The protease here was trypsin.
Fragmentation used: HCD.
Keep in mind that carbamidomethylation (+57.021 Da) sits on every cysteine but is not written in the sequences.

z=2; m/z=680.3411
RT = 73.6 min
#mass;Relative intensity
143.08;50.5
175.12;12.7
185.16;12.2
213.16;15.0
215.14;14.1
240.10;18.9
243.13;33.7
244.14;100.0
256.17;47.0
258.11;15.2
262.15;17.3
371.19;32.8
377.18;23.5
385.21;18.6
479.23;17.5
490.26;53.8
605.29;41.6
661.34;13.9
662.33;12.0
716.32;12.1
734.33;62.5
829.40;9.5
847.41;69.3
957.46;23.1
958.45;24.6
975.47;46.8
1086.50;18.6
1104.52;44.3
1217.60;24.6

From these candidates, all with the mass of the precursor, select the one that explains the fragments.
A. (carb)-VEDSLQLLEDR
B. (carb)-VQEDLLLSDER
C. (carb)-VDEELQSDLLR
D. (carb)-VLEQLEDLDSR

Choose D, (carb)-VLEQLEDLDSR. b and y ion matches: 3 for A, 3 for B, 4 for C and 13 for D.

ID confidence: high, 99%
Ion assignments: y1 (175.12), y2 (262.15), y3 (377.18), y4 (490.26), y5 (605.29), y6 (734.33), y7 (847.41), y8 (975.47), y9 (1104.52), y10 (1217.60), b1 (143.08), b2 (256.17), b3 (385.21), y2-H2O (244.14), y6-H2O (716.32), y7-H2O (829.40), y8-H2O (957.46), y8-NH3 (958.45), y8-H2O²⁺ (479.23), y9-H2O (1086.50), internal LE-CO (215.14), internal EQ-H2O (240.10), internal LE (243.13), internal EQ (258.11), internal LEQ (371.19)